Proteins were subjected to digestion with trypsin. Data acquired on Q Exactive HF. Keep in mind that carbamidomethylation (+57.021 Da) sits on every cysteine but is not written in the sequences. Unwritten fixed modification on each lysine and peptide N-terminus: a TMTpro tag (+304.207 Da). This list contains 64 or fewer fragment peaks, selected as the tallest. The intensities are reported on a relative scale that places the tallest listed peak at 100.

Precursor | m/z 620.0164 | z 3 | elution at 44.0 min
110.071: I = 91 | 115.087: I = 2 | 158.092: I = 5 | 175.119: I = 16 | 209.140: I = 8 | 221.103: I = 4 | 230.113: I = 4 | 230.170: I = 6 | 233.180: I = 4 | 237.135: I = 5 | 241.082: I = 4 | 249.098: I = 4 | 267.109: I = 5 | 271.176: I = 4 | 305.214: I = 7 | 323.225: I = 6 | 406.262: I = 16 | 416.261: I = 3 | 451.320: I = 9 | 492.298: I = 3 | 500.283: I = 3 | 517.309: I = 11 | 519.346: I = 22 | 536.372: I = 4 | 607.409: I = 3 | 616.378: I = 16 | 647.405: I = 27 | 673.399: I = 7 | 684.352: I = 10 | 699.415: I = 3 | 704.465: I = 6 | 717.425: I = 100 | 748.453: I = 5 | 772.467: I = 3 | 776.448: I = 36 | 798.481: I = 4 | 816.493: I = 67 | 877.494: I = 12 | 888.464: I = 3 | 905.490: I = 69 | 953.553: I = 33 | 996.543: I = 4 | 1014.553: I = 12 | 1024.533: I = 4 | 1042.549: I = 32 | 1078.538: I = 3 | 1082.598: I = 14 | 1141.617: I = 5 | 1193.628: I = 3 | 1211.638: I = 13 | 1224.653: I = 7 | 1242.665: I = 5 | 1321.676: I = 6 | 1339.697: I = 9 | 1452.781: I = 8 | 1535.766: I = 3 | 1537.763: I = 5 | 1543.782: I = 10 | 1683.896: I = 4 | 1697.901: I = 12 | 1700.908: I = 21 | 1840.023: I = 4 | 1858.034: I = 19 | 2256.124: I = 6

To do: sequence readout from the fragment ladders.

The precursor appears at m/z 620.0164 with charge 3+; its neutral mass is 1857.027 Da.

Beginning at water plus a proton (19.018), read the y ions from the C-terminus:
y1 175.119: +156.101 = R
y3 416.261: +241.142 = a gap, perhaps L/I + Q
y4 517.309: +101.048 = T
y5 616.378: +99.069 = V
y6 717.425: +101.047 = T
y7 816.493: +99.068 = V
y8 953.553: +137.060 = H
y9 1082.598: +129.045 = E
y10 1211.638: +129.040 = E
y11 1339.697: +128.059 = Q
y12 1452.781: +113.084 = L/I
Difference between MH+ and the last y ion: 405.25 = T with the terminal +304.21

Reading from the N-terminal end, the b series starts at a proton (1.007):
b1 406.262: +405.255 = T with the terminal +304.21
b2 519.346: +113.084 = L/I
b3 647.405: +128.059 = Q
b4 776.448: +129.043 = E
b5 905.490: +129.042 = E
b6 1042.549: +137.059 = H
b7 1141.617: +99.068 = V
b8 1242.665: +101.048 = T

These steps get as far as TLQEEHVTVT<241.142>R, leaving the gaps open. Any L could be I.

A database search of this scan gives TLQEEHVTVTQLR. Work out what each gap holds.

241.142 Da is QL, whose residues add up to 241.143.
Its calculated mass is 1857.028 Da, and the precursor gives 1857.027.

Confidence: confident
Assigned peaks: y1 = 175.12, y3 = 416.26, y4 = 517.31, y5 = 616.38, y6 = 717.43, y7 = 816.49, y8 = 953.55, y9 = 1082.60, y10 = 1211.64, y11 = 1339.70, y12 = 1452.78, b1 = 406.26, b2 = 519.35, b3 = 647.41, b4 = 776.45, b5 = 905.49, b6 = 1042.55, b7 = 1141.62, b8 = 1242.67, y1-NH3 = 158.09, y2-NH3 = 271.18, y4-NH3 = 500.28, y6-H2O = 699.42, y7-H2O = 798.48, y10-H2O = 1193.63, y11-H2O = 1321.68, b5-NH3 = 888.46, b6-H2O = 1024.53, b8-H2O = 1224.65, a4 = 748.45, a5 = 877.49, a6 = 1014.55, precursor = 1858.03, internal HV-CO = 209.14, internal TQ = 230.11, internal HV = 237.14, internal EH-H2O = 249.10, internal EH = 267.11, imm. H = 110.07, intact tag = 305.21